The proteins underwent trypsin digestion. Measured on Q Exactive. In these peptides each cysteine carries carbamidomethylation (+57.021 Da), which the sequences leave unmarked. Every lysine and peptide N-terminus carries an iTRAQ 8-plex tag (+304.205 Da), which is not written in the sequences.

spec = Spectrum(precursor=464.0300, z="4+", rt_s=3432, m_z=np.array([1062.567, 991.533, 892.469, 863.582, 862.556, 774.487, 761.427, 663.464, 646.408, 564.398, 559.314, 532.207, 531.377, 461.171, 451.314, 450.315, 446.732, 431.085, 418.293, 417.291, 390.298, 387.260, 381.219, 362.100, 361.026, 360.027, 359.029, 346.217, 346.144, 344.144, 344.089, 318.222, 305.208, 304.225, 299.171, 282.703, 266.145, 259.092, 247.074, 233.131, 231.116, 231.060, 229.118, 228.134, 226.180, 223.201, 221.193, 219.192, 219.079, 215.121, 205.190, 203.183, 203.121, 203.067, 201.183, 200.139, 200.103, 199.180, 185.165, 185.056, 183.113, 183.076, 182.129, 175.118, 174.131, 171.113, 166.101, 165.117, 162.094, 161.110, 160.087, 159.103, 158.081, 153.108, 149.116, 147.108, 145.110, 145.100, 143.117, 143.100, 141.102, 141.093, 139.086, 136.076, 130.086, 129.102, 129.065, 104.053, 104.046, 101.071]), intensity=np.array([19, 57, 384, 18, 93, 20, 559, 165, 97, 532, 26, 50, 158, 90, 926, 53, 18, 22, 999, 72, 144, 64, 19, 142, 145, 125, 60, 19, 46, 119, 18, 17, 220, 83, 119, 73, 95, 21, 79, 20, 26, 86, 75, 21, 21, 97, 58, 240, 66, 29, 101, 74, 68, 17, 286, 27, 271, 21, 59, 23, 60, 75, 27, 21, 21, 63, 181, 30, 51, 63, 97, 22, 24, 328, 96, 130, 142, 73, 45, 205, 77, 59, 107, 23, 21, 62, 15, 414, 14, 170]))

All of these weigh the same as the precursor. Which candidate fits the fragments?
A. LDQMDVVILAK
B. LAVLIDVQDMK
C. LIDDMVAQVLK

Chosen: C (LIDDMVAQVLK). Matches among the b and y ions: 3 for A, 2 for B and 12 for C.

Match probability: 0.99
What each peak is: 101.071 = imm(Q); 104.053 = imm(M); 143.117 = int. VA-CO; 171.113 = int. VA; 200.103 = int. AQ; 200.139 = int. QV-CO; 203.121 = int. MV-CO; 219.079 = int. DM-CO; 228.134 = int. QV; 229.118 = int. ID; 231.060 = int. DD; 231.116 = int. MV; 247.074 = int. DM; 282.703 = y2++; 299.171 = int. VAQ; 305.208 = whole tag; 344.144 = int. IDD; 362.100 = int. DDM; 390.298 = a1+; 418.293 = b1+; 451.314 = y1+; 531.377 = b2+; 564.398 = y2+; 646.408 = b3+; 663.464 = y3+; 761.427 = b4+; 774.487 = y4-NH3+; 862.556 = y5+; 892.469 = b5+; 991.533 = b6+; 1062.567 = b7+